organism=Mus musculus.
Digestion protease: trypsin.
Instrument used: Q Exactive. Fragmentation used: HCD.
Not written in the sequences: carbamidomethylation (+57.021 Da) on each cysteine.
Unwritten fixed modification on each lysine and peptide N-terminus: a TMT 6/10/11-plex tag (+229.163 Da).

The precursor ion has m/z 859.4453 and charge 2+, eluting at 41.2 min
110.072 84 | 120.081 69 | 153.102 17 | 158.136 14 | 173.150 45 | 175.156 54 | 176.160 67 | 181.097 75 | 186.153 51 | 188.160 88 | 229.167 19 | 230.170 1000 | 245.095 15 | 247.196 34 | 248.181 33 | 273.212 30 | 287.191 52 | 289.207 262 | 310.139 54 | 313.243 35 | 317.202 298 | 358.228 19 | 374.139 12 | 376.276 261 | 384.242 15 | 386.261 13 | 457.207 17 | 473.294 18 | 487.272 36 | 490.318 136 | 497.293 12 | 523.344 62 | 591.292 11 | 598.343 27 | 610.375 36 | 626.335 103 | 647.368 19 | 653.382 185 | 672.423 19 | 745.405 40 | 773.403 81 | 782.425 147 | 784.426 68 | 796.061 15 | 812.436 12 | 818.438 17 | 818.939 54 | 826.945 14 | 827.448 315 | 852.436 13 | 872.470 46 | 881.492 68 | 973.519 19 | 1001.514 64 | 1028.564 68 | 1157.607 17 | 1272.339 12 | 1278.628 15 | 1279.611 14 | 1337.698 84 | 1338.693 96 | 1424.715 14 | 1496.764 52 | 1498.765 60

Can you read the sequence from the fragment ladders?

Precursor m/z = 859.4453, charge = 2+, neutral mass = 1716.876 Da.

y series, reading in from the C-terminus, initial value water plus a proton (19.018):
y1 376.276: +357.258 = K(+229.16)
y2 490.318: +114.042 = N
y3 653.382: +163.064 = Y
y4 782.425: +129.043 = E
y5 881.492: +99.067 = V
y6 1028.564: +147.072 = F
y7 1157.607: +129.043 = E
Interval from the last y ion to the full peptide (MH+): 560.28 = unidentified residues

What the steps support is [560.28 Da]EFVEYNK; they leave the rest open.

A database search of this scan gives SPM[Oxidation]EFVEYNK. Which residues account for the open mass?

The gap of 560.28 is [TMT6plex]-SPM[Oxidation], calculated 560.283.
The peptide's calculated mass is 1716.880 Da.

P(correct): 0.99
Ions assigned: 120.081 = imm(F), 230.170 = tag ion, 289.207 = a_1, 317.202 = b_1, 374.139 = int(PM[Oxidation]E), 376.276 = y_1, 386.261 = a_2, 473.294 = y_2-NH3, 490.318 = y_2, 497.293 = b_3-CH4SO, 626.335 = b_4-CH4SO, 653.382 = y_3, 773.403 = b_5-CH4SO, 782.425 = y_4, 827.448 = precursor-CH4SO++, 872.470 = b_6-CH4SO, 881.492 = y_5, 1001.514 = b_7-CH4SO, 1028.564 = y_6, 1157.607 = y_7, 1278.628 = b_9-CH4SO, 1337.698 = y_9-CH4SO, 1338.693 = y_9-CH4SO iso1